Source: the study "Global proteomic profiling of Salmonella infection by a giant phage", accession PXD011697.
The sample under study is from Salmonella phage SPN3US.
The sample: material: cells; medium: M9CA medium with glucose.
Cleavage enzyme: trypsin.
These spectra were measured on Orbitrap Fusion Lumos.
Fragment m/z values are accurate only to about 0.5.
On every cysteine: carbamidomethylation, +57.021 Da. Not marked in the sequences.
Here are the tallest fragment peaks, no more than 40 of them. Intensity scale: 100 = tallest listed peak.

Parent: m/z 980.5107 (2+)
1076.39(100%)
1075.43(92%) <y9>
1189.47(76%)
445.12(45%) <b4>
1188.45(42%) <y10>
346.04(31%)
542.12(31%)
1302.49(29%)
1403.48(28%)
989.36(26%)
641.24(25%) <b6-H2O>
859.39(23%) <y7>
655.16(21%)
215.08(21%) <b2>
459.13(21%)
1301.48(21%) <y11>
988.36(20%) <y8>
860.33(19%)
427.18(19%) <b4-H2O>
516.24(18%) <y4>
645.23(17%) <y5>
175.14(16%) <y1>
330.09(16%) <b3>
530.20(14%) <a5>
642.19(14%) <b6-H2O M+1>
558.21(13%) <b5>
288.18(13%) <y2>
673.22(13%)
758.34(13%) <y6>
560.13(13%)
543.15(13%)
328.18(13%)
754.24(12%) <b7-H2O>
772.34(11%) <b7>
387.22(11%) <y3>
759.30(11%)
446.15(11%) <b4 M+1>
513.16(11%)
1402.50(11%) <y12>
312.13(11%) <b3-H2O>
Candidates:
  VDDDLTLLSETLEEVLR, high
Modifications: none | Formula: C84H142N20O33 | Theoretical neutral mass: 1959.0048 Da | Precursor mass error: +1.0 ppm | Cleavages seen: 15 of 16 | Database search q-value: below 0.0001 | Precursor neutral mass: 1959.007 Da